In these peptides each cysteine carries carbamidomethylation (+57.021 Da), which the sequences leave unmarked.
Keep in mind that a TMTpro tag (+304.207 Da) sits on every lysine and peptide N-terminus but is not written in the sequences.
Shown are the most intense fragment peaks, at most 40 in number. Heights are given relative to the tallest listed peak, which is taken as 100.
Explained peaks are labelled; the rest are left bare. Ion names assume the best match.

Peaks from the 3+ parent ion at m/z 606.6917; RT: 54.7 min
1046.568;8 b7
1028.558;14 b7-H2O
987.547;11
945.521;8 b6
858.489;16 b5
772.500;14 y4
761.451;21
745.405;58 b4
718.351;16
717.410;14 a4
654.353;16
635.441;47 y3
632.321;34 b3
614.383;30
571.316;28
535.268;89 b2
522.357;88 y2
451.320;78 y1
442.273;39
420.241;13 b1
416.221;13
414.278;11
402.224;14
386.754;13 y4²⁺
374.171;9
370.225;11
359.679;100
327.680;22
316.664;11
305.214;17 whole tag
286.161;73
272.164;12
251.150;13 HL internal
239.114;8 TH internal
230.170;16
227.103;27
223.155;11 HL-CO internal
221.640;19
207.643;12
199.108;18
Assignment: DDPIISTHLAK [0.99]
PTMs: only the fixed ones; Theoretical neutral mass: 1817.0544 Da; Mass error: -0.6 ppm; Bond coverage: 10 of 10; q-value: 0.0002; Residues whose order the peaks leave open: none

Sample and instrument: Taxon: Rattus norvegicus. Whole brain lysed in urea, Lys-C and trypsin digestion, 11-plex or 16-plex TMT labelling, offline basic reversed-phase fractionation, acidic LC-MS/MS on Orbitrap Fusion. Recorded for this sample: material: whole brain. The digesting enzyme was trypsin. The instrument was Orbitrap Fusion, and the fragmentation method was HCD.